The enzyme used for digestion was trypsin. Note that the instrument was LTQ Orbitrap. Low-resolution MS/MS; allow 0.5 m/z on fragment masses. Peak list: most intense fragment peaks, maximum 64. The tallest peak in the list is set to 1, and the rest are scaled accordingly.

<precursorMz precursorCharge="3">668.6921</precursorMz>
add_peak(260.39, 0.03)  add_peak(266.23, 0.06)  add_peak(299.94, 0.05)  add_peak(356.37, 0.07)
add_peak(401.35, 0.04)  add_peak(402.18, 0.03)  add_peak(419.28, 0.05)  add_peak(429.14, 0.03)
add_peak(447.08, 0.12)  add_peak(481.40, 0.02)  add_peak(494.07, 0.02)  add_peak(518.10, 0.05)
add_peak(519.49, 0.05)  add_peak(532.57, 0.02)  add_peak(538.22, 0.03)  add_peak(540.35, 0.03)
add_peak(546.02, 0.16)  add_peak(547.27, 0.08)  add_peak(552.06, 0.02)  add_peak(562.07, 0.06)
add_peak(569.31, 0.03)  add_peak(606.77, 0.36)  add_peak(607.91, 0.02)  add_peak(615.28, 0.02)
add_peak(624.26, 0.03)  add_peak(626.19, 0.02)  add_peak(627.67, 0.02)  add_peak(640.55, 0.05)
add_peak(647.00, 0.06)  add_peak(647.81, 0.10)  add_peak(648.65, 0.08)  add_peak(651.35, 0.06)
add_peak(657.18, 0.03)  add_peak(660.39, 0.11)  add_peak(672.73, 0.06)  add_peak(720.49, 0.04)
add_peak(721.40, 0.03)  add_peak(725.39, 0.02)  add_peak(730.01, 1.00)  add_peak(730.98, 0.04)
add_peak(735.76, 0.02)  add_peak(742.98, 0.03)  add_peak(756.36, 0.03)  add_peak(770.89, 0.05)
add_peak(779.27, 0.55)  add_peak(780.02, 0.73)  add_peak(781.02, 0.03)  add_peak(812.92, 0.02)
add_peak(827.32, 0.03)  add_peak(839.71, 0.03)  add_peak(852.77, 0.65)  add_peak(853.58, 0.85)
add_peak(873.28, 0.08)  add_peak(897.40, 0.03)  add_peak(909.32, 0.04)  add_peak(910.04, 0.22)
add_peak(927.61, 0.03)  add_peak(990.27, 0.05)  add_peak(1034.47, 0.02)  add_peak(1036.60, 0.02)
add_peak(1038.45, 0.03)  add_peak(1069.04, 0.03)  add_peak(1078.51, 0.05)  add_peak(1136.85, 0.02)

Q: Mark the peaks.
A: y4 (494.07), y6 (725.39), y8 (897.40), y9 (1034.47), y13(2+) (730.01), y14(2+) (779.27), y15(2+) (852.77), y16(2+) (909.32), y16(3+) (606.77), b3 (299.94), b4 (447.08), b5 (546.02), y5-18 (547.27)

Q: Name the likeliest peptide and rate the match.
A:
* ADIFVDPVLHTAC(cam)ALDIK(+6): 0.99

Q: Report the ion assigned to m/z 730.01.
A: m/z 730.01: y13(2+), the last 13 residues (DPVLHTACALDIK), charge 2+.

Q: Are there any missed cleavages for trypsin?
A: Count: 0.

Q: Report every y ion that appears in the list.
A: y4, y6, y8, y9, y13, y14, y15 and y16.

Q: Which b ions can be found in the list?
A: b3, b4 and b5.